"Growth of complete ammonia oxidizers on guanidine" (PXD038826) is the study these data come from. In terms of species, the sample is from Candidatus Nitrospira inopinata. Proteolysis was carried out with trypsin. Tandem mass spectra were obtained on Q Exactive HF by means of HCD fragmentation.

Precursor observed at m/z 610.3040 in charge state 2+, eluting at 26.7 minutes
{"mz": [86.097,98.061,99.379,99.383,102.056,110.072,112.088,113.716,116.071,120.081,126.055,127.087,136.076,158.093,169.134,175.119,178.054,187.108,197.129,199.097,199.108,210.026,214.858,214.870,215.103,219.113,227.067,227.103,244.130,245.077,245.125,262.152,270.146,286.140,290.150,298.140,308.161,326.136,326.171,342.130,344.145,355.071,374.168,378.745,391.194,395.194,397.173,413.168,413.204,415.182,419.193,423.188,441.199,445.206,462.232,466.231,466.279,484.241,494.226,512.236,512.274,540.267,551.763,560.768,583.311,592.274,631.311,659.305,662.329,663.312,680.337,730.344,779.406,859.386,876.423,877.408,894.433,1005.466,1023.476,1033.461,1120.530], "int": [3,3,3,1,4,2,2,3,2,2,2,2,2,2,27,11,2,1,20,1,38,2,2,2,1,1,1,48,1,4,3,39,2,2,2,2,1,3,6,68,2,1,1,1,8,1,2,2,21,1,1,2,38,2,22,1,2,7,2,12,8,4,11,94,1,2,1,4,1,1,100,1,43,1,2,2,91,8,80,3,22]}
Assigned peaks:
102.056	immonium E
112.088	immonium R-NH3
120.081	immonium F
158.093	y1-NH3
169.134	a2
175.119	y1
187.108	internal-DV-CO
197.129	b2
199.108	internal-PE-CO
215.103	internal-DV
219.113	internal-AF
227.067	internal-ED-H2O
227.103	internal-PE
245.077	internal-ED
245.125	y2-NH3
262.152	y2
286.140	internal-DVA
290.150	internal-AFA
308.161	b3-H2O
326.136	internal-EDV-H2O
326.171	b3
342.130	internal-PED
344.145	internal-EDV
374.168	y3-NH3
391.194	y3
413.204	a4
415.182	internal-EDVA
419.193	internal-AFAE
423.188	b4-H2O
441.199	b4
445.206	y4-NH3
462.232	y4
512.236	internal-PEDVA
512.274	a5
540.267	b5
551.763	y10-H2O^2
560.768	y10^2
592.274	y5-NH3
659.305	internal-PEDVAF
662.329	y6-H2O
663.312	y6-NH3
680.337	y6
779.406	y7
876.423	y8-H2O
877.408	y8-NH3
894.433	y8
1005.466	y9-H2O
1023.476	y9
1120.530	y10
Ranked matches: {"VPEDVAFAESR": "secure, 99%"}
Modified residues: none
Precursor error: +4.4 ppm
Bond coverage: 9 of 10
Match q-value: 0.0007
Taxon: Candidatus Nitrospira
Residues whose order the peaks leave open: A6-F7